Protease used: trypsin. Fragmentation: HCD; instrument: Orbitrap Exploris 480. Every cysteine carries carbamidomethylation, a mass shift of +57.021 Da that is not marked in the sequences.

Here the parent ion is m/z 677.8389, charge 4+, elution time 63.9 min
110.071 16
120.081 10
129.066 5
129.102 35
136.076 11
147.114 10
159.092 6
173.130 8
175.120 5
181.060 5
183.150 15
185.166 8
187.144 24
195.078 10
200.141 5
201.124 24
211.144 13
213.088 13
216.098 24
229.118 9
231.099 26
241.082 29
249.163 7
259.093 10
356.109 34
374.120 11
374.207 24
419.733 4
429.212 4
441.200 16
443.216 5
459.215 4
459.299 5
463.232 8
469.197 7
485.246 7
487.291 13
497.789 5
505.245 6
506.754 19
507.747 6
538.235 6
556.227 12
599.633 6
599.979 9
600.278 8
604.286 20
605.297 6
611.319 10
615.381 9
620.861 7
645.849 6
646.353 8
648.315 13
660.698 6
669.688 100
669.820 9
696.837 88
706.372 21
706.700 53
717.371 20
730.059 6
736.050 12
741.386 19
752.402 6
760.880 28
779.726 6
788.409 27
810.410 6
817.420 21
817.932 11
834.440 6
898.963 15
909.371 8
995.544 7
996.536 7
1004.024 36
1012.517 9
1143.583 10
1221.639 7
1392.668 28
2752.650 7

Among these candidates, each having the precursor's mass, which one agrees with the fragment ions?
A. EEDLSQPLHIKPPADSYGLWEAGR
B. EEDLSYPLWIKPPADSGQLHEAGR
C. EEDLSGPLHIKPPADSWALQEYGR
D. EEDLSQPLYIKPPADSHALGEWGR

Candidate D: EEDLSQPLYIKPPADSHALGEWGR. Counting the matched b and y ions gives 11 for A, 7 for B, 8 for C and 18 for D.

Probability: 99%
Peak labels: 669.688 is y18 3+, 696.837 is y13 2+, 1004.024 is y18 2+, 356.109 is b3-H2O, 241.082 is b2-H2O, 760.880 is y14 2+, 1392.668 is y13, 788.409 is y7, 231.099 is a2, 374.207 is int PLY, 216.098 is int SQ, 201.124 is int LS, 817.420 is y15 2+, 604.286 is y5, 717.371 is y6, 506.754 is y9 2+, 741.386 is y20 3+, 110.071 is immonium H, 183.150 is int PL-CO, 898.963 is y16 2+, 648.315 is y12 2+, 211.144 is int PL, 487.291 is int PLYI, 556.227 is b5-H2O, 374.120 is b3, 136.076 is immonium Y, 259.093 is b2, 229.118 is int DL, 463.232 is y8 2+, 173.130 is int LS-CO, 469.197 is b4-H2O, 159.092 is immonium W, 599.633 is y16 3+, 175.120 is y1